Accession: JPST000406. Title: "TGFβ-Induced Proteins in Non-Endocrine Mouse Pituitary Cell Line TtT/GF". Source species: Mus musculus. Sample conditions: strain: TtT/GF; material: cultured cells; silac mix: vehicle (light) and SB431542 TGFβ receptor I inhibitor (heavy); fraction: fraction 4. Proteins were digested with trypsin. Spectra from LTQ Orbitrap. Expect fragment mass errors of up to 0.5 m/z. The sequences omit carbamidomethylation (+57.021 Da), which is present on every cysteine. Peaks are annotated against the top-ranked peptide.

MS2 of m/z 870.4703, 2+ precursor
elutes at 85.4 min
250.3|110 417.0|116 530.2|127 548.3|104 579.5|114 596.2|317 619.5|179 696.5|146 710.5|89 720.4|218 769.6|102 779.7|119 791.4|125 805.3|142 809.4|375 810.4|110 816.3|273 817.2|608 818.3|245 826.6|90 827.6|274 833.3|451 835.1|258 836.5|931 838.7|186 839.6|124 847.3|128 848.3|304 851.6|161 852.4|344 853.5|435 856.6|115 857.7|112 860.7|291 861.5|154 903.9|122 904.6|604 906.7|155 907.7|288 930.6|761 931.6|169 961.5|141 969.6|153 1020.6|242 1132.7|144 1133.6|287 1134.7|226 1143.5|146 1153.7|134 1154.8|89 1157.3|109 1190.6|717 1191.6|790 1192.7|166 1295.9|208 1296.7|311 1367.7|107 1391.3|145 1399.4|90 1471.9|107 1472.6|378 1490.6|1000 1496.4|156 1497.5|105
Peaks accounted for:
| m/z | ion |
|---|---|
| 250.3 | y2 +PK(+6) |
| 836.5 | y8 |
| 907.7 | y9 +A |
| 1020.6 | y10 +L |
| 1133.6 | y11 +I |
| 1296.7 | y12 +Y |
| 720.4 | b6 |
| 833.3 | b7 +L |
| 904.6 | b8 +A |
| 961.5 | b9 +G |
| 1490.6 | b14 |
| 1143.5 | b11-H2O |
| 579.5 | y5 or a5 |
| 1134.7 | y11 isotope |
Best candidate: VCALYILAGTVDDVPK(+6) (confident, 99%)
PTMs: a heavy SILAC label on K16; Precursor mass error: -0.6 ppm; Bonds covered: 7 of 15; Protein: Malectin (Mlec, Q6ZQI3); Neutral mass: 1738.926 Da; Order not shown by the fragments: V1-L4, T10-V14, P15-K16